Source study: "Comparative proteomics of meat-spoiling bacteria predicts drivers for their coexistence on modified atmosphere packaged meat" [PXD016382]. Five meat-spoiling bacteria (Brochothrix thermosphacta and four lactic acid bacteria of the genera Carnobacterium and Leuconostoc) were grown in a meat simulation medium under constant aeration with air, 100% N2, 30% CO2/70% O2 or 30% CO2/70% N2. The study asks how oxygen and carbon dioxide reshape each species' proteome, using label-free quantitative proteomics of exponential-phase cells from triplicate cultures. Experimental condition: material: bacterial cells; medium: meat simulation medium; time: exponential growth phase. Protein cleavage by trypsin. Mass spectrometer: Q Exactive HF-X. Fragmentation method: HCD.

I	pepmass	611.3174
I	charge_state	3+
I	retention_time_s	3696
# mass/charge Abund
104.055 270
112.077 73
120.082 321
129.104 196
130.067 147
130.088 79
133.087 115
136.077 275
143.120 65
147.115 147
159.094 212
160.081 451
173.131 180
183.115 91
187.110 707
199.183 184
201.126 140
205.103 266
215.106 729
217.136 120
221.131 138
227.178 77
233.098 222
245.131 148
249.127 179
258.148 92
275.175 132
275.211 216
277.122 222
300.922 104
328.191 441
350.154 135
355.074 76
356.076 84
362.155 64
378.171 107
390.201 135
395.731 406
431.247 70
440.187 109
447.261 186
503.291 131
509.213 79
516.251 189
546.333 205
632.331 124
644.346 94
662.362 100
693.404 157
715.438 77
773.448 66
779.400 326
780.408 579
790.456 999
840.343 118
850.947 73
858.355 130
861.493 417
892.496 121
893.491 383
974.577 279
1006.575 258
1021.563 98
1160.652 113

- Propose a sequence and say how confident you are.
  MTFEYWLAPFVGDKK
Confidence in the match: 99%

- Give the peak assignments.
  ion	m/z
Imm-M	104.06
Imm-F	120.08
y1-18	129.10
y1-17	130.09
Imm-Y	136.08
y1	147.12
Imm-W	159.09
y3-17^2+	187.11
a2	205.10
int. PF-28	217.14
int. TF-28	221.13
b2	233.10
int. PF	245.13
int. TF	249.13
y2	275.21
int. FE	277.12
int. YW	350.15
b3-18	362.16
int. TFE	378.17
y7^2+	395.73
y8^2+	431.25
int. FEY	440.19
y4	447.26
b4	509.21
int. PFVGD	516.25
y5	546.33
int. PFVGDK	644.35
y11^2+	662.36
y6	693.40
y7	790.46
b6-18	840.34
y14^2+	850.95
b6	858.36
y8	861.49
y9	974.58
y10	1160.65
Probable second peptide in the scan: DVLLFELDQK [z=2] - b2 215.11, y2 275.18, b3 328.19, y3 390.20, y4 503.29, y5 632.33, y6 779.40